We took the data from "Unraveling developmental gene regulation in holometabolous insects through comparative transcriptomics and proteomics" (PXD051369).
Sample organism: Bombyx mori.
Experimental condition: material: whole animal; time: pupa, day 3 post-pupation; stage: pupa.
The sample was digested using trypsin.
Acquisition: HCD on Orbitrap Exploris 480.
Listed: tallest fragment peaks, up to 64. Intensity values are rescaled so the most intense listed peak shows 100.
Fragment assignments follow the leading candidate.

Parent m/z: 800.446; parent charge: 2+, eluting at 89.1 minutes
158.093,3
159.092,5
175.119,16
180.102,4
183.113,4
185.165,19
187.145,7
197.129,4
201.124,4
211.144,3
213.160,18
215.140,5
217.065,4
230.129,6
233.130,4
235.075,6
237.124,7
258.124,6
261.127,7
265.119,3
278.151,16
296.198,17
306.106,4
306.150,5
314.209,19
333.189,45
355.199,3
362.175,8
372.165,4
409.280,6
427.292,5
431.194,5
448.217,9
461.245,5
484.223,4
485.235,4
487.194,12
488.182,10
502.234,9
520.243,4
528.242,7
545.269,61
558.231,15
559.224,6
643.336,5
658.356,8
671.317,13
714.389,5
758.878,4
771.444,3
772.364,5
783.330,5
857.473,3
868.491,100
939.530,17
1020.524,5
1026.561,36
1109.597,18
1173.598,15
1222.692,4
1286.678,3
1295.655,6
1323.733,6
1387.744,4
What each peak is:
- 868.491: y(8)+
- 545.269: y(5)+
- 333.189: y(3)+
- 1026.561: y(10)+
- 314.209: b(3)+
- 185.165: a(2)+
- 213.160: b(2)+
- 1109.597: y(11)-CH4SO+
- 296.198: b(3)-H2O+
- 939.530: y(9)+
- 175.119: y(1)+
- 1173.598: y(11)+
- 448.217: y(4)+
- 362.175: int. TLM(ox)
- 658.356: y(6)+
- 261.127: int. LM(ox)
- 528.242: y(5)-NH3+
- 187.145: int. TL-CO
- 235.075: int. M(ox)S
- 409.280: b(4)-H2O+
- 1323.733: y(13)-CH4SO+
- 431.194: y(4)-NH3+
- 714.389: b(7)-H2O+
- 427.292: b(4)+
- 461.245: int. VTLM(ox)
- 215.140: int. TL
- 183.113: int. VT-H2O
- 233.130: int. LM(ox)-CO
- 217.065: int. M(ox)S-H2O
- 201.124: int. VT
- 197.129: int. TL-H2O
- 211.144: int. PI
- 158.093: y(1)-NH3+
- 771.444: y(7)+
- 1286.678: y(12)+
Peptide matches:
1) IVTLM(ox)SAPIIPN(deam)SAR (prob. 0.98)
Modifications: oxidation on M5 and deamidation on N12; Elemental formula: C70H122N18O22S; Theoretical neutral mass: 1598.8702 Da; Bond coverage: 12 of 14; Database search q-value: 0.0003; Neutral mass: 1598.877 Da; Order not fixed by the main ion series: I1-V2, S13-A14